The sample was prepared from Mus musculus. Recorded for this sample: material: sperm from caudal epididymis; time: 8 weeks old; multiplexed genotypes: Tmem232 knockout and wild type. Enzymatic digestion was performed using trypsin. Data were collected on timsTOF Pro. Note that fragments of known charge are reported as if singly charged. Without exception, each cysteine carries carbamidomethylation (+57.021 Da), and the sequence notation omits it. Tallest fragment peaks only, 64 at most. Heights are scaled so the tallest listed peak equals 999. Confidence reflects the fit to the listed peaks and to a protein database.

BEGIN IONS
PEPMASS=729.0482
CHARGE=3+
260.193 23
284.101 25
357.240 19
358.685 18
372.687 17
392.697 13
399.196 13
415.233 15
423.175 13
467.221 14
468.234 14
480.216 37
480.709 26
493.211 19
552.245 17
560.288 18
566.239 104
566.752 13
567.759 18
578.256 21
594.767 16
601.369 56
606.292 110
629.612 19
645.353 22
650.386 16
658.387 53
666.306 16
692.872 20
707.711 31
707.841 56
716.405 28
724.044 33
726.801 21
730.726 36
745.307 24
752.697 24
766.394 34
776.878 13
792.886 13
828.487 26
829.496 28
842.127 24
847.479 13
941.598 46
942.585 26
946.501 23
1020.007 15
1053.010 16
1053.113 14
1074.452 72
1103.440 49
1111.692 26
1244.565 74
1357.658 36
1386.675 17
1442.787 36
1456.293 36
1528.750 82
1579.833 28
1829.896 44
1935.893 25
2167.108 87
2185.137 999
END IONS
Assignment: M(ox)TVYLHSEN(-nh3)GILGLGPFPLK
Conf.: 25%
Lower-ranked matches: something unlisted, 75%
Measured neutral mass: 2184.123 Da
Fragment assignments: 2185.137 is parent | 606.292 is b5-H2O | 566.239 is b10++ | 1244.565 is b11 | 1074.452 is b9 | 601.369 is y5 | 707.841 is b13++ | 658.387 is y6 | 941.598 is y9 | 480.216 is b8-H2O++ | 1357.658 is b12 | 707.711 is parent-CH4SO+++ | 829.496 is y8 iso1 | 828.487 is y8 | 1111.692 is y11 | 260.193 is y2 | 493.211 is b4-H2O | 415.233 is LGPF internal | 1020.007 is b19++ | 467.221 is LHSE internal | 792.886 is b15++